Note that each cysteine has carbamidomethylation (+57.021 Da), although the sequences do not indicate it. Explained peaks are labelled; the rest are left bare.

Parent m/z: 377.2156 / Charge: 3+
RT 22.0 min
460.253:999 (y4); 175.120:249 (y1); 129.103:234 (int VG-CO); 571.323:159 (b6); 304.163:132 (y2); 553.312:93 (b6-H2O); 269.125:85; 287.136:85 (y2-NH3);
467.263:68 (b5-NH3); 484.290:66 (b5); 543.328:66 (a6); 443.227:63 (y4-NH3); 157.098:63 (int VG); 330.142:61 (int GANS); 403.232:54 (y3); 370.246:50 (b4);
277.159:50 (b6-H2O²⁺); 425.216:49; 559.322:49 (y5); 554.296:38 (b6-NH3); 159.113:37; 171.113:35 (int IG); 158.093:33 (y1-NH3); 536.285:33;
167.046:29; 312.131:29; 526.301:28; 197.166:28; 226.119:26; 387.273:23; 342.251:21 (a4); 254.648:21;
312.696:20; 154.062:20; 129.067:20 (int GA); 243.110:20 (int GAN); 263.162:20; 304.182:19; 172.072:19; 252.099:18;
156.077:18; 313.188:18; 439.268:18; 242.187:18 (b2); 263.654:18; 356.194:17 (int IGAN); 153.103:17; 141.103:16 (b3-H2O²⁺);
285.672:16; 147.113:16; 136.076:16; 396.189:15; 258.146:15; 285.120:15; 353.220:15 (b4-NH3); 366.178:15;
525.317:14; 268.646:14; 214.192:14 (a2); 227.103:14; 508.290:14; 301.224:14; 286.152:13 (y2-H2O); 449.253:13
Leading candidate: KIGANSVGVER (99%)
Molecular formula: C47H84N16O16 | Calculated monoisotopic mass: 1128.6251 Da | Error: -0.1 ppm | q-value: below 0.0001 | Protein match: Large ribosomal subunit protein bL19 (rplS, A0AA86AN51) | Residues: 65-75 | Stretches of unproven order: K1-I2, G3-A4

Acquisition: The study's record names Sulfurospirillum multivorans and Sulfurospirillum cavolei NBRC 109482. Sample conditions: material: cells; extract: crude extract, short SDS gel cleanup. Protease for the digest: trypsin. The mass spectrometer used was Orbitrap Fusion, with HCD as the fragmentation method.